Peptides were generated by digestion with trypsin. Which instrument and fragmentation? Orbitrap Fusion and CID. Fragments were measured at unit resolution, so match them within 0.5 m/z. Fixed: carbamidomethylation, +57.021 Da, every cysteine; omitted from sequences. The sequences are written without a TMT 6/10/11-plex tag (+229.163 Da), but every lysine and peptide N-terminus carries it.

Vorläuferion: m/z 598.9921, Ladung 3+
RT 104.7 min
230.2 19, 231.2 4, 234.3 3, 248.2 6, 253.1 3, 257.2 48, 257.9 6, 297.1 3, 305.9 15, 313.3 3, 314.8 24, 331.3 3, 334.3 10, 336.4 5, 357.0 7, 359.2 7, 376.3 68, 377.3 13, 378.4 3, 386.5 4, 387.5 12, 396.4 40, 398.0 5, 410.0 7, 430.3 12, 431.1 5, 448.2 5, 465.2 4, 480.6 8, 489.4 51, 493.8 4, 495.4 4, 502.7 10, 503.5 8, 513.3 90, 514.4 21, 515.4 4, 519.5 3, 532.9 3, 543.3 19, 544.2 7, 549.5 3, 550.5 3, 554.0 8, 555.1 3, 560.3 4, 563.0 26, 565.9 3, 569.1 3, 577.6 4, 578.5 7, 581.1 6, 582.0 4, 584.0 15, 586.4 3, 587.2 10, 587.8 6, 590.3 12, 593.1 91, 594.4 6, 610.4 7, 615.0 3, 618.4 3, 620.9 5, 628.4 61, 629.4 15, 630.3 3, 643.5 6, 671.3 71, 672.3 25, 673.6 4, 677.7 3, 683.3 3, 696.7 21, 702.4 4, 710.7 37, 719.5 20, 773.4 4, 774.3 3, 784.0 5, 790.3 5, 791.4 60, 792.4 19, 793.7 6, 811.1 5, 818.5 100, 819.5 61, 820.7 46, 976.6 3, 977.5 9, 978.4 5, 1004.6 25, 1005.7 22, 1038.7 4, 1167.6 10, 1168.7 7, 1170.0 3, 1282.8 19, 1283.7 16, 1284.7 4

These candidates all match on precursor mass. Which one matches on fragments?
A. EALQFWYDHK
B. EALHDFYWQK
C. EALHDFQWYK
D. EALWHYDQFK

A - EALQFWYDHK.

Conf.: 0.99
Fragment ions: 376.3 = y(1) +K | 513.3 = y(2) +H | 257.2 = y(2)++ | 628.4 = y(3) +D | 314.8 = y(3)++ | 791.4 = y(4) +Y | 396.4 = y(4)++ | 977.5 = y(5) +W | 489.4 = y(5)++ | 563.0 = y(6)++ +F | 430.3 = b(2) +EA | 543.3 = b(3) +L | 671.3 = b(4) +Q | 818.5 = b(5) +F | 1004.6 = b(6) +W | 502.7 = b(6)++ | 1167.6 = b(7) +Y | 1282.8 = b(8) +D | 710.7 = b(9)++ +H | 331.3 = a(1) | 593.1 = p-H2O+++ | 377.3 = y(1) isotope | 514.4 = y(2) isotope | 544.2 = b(3) isotope | 629.4 = y(3) isotope | 672.3 = b(4) isotope | 792.4 = y(4) isotope | 819.5 = b(5) isotope | 978.4 = y(5) isotope | 1168.7 = b(7) isotope | 1283.7 = b(8) isotope